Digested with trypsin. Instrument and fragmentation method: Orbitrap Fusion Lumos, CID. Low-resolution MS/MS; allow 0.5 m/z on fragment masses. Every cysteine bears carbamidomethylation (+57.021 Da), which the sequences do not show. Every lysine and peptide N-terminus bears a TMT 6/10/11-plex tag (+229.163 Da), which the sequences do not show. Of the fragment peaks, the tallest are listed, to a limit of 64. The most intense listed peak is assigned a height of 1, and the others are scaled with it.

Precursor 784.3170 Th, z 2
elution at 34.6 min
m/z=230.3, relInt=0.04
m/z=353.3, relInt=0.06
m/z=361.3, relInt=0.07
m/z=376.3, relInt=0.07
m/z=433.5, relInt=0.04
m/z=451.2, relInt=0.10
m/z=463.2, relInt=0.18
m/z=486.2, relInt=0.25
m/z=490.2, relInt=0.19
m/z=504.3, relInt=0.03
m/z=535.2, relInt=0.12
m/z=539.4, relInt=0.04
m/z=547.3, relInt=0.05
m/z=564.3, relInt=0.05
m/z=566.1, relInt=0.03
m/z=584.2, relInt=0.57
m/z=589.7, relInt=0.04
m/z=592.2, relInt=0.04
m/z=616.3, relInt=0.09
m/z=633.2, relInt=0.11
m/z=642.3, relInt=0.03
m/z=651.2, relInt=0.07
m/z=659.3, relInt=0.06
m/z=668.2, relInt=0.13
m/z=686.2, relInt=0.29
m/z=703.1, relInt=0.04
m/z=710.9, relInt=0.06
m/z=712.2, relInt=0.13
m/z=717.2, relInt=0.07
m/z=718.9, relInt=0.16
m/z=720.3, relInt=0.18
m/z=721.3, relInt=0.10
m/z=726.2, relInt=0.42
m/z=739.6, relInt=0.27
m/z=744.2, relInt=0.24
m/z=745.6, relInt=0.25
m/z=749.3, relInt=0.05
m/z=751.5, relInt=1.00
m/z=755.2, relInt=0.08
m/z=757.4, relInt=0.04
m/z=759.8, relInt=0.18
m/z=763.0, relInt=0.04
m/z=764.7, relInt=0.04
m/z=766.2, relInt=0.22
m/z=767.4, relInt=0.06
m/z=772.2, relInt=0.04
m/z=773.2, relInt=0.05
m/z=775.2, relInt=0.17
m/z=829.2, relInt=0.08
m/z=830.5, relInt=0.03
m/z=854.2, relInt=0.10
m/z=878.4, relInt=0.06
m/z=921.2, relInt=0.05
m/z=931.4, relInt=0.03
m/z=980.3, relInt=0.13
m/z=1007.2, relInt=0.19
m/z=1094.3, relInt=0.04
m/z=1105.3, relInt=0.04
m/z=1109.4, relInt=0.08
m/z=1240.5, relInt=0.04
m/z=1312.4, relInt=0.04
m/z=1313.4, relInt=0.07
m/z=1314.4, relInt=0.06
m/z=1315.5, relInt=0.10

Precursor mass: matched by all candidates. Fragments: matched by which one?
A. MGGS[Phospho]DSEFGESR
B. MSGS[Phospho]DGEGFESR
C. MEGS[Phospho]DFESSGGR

Answer C: MEGS[Phospho]DFESSGGR. Ion types: b and y; matched: 5 for A, 1 for B and 11 for C.

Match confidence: high, 99%
Marked peaks:
mz,ion
361.3,b(1)
376.3,y(4)
463.2,y(5)
490.2,b(2)
547.3,b(3)
592.2,y(6)
616.3,b(4)-H3PO4
686.2,a(4)
775.2,precursor-H2O 2+
829.2,b(5)
854.2,y(8)
878.4,b(6)-H3PO4
980.3,y(10)-H3PO4
1007.2,b(7)-H3PO4
1094.3,b(8)-H3PO4
1105.3,b(7)
1109.4,y(11)-H3PO4